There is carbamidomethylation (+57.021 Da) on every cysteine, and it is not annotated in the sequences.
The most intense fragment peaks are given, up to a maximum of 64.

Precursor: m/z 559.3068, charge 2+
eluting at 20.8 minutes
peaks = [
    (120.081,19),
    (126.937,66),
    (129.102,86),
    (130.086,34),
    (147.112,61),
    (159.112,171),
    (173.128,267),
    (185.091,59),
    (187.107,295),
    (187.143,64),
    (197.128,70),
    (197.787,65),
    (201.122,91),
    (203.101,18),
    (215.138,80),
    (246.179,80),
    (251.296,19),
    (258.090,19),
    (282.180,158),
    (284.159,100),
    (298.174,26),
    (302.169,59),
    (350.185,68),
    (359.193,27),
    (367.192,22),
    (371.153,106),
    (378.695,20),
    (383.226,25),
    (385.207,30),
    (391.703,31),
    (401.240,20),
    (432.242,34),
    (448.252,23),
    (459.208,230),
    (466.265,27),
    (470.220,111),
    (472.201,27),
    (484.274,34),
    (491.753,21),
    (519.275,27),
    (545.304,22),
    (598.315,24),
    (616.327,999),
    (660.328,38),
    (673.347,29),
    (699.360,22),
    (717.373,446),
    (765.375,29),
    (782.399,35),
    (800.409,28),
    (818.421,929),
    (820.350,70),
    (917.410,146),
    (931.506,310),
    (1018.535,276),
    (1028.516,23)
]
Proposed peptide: VSITTPSGEVK
Assignment confidence: 99%
Formula: C48H84N12O18
Bond coverage: 9 of 10
Observed mass: 1116.599 Da
Stretches of unproven order: G8-E9
Peak labels: 129.102 is y1-H2O, 130.086 is y1-NH3, 147.112 is y1, 159.112 is a2, 173.128 is int(SI-CO), 185.091 is int(PS), 187.107 is b2, 187.143 is int(IT-CO), 197.128 is int(IT-H2O), 201.122 is int(SI), 203.101 is int(TT), 215.138 is int(IT), 246.179 is y2, 282.180 is b3-H2O, 284.159 is int(SIT-H2O), 302.169 is int(SIT), 350.185 is y7-H2O^2, 359.193 is y7^2, 371.153 is int(PSGE), 383.226 is b4-H2O, 401.240 is b4, 432.242 is y4, 470.220 is int(PSGEV), 484.274 is b5-H2O, 519.275 is y5, 598.315 is y6-H2O, 616.327 is y6, 699.360 is y7-H2O, 717.373 is y7, 800.409 is y8-H2O, 818.421 is y8, 931.506 is y9, 1018.535 is y10

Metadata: Protease: trypsin. Fragmented by HCD.